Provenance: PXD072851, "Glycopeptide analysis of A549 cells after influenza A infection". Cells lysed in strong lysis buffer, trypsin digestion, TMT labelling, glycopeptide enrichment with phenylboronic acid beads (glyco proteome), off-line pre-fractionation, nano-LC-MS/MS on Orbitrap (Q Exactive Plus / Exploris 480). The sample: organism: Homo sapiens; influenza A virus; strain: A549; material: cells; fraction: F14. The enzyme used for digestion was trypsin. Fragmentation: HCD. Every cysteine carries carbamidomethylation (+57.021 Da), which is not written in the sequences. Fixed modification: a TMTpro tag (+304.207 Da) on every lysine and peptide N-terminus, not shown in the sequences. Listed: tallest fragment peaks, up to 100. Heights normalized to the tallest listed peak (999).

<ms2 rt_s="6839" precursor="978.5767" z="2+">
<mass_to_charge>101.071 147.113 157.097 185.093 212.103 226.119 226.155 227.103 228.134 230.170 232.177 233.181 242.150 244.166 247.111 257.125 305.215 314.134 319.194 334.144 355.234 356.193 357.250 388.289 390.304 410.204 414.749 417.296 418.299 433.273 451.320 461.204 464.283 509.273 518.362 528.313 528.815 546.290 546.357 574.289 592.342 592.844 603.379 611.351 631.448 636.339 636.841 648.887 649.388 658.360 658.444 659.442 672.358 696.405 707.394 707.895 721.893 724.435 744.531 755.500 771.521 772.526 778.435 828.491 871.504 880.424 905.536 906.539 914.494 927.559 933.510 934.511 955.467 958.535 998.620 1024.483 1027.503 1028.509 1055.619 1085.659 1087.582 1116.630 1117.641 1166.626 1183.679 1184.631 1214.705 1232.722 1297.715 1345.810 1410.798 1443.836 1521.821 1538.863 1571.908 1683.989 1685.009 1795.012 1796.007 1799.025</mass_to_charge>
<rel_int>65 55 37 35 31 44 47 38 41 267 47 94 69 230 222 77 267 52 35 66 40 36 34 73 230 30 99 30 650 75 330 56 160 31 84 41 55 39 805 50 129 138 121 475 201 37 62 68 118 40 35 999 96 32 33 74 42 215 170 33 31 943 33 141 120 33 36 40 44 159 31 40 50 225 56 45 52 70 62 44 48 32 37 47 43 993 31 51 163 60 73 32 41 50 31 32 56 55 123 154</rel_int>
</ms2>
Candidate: LQLLPESFICK (almost certain)
Modified residues: only the fixed ones | Share of listed intensity explained: 63% | Cleavages seen: 10 of 10 | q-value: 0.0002 | Protein match: F-box only protein 7 (FBXO7, Q9Y3I1) | Protein positions: 277-287 | Protein's organism: Homo sapiens | Precursor neutral mass: 1955.139 Da | Order not shown by the fragments: none
Labelled peaks: {"101.071": "immonium Q", "227.103": "internal-PE", "242.150": "internal-QL", "305.215": "intact tag", "314.134": "internal-PES", "355.234": "internal-QLL", "390.304": "a1", "418.299": "b1", "451.320": "y1", "461.204": "internal-PESF", "518.362": "a2", "546.357": "b2", "574.289": "internal-PESFI", "611.351": "y2", "631.448": "a3", "659.442": "b3", "724.435": "y3", "744.531": "a4", "755.500": "b4-NH3", "772.526": "b4", "871.504": "y4", "958.535": "y5", "998.620": "b6", "1085.659": "b7", "1087.582": "y6", "1166.626": "y7-H2O", "1184.631": "y7", "1214.705": "b8-H2O", "1232.722": "b8", "1297.715": "y8", "1345.810": "b9", "1410.798": "y9", "1521.821": "y10-NH3", "1538.863": "y10"}